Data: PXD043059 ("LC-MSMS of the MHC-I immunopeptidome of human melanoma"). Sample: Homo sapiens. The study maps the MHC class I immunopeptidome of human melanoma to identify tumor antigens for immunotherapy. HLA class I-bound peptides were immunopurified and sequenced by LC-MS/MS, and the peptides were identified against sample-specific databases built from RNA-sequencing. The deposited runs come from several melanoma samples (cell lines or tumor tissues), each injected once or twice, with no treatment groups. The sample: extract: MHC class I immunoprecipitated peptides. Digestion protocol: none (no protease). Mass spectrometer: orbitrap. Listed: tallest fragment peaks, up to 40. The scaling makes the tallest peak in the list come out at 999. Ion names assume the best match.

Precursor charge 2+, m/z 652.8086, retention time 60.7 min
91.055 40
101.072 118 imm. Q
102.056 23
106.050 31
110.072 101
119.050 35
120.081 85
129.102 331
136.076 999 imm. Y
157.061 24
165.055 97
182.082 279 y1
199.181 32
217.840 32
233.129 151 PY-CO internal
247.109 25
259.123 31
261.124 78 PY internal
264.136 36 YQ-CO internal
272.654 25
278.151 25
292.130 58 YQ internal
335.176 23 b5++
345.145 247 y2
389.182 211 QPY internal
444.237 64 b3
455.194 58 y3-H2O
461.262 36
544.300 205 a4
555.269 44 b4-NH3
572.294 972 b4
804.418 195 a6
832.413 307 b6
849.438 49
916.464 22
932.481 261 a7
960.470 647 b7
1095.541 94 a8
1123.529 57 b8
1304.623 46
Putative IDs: {"RTWQPYQYY": "firm, 99%"}
Modified residues: none; Elemental formula: C63H81N15O16; Calculated monoisotopic mass: 1303.5986 Da; Precursor error: +3.1 ppm; Share of listed intensity explained: 82%; Bond coverage: 6 of 8; From protein: Netrin-G1 (NTNG1, Q9Y2I2); Protein positions: 170-178; Observed mass: 1303.603 Da